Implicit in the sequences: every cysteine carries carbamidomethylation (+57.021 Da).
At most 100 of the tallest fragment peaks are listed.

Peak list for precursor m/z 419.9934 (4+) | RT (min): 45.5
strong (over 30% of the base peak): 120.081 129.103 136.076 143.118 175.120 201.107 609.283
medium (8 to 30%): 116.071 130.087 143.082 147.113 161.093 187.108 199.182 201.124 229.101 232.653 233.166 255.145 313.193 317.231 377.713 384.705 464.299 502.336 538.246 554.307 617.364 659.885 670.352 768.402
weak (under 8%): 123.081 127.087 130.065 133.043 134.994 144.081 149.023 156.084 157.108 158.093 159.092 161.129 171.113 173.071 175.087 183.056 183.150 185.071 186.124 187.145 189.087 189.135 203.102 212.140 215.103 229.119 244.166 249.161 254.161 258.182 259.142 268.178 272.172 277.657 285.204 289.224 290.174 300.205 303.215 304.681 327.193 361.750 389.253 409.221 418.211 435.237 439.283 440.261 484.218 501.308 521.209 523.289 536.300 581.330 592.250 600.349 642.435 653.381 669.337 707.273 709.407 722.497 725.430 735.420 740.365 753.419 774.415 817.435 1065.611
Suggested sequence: GISTPRPLTHDLITR
Probability: 99%
Close rivals: none found
Monoisotopic mass: 1675.9370 Da
Error: +4.5 ppm
Bonds covered: 9 of 14
Residues the ladder does not order: G1-I2, S3-T4, P5-R6, L8-T9, I13-T14
What each peak is:
143.118,a2
157.108,y1-H2O
158.093,y1-NH3
171.113,b2
175.120,y1
186.124,y3-H2O^2+
259.142,y2-NH3
377.713,y6^2+
389.253,y3
440.261,y11^3+
464.299,int. PRPL
502.336,y4
617.364,y5
659.885,y11^2+
709.407,b7
1065.611,y9

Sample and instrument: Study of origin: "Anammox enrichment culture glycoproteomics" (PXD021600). Organisms in this study: Candidatus Kuenenia stuttgartensis and Candidatus Brocadia sapporoensis. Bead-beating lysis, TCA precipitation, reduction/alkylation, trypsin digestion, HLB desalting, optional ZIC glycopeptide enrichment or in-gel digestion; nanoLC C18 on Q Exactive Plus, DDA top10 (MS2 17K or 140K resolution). Protein cleavage by trypsin. Note that fragmentation was by HCD.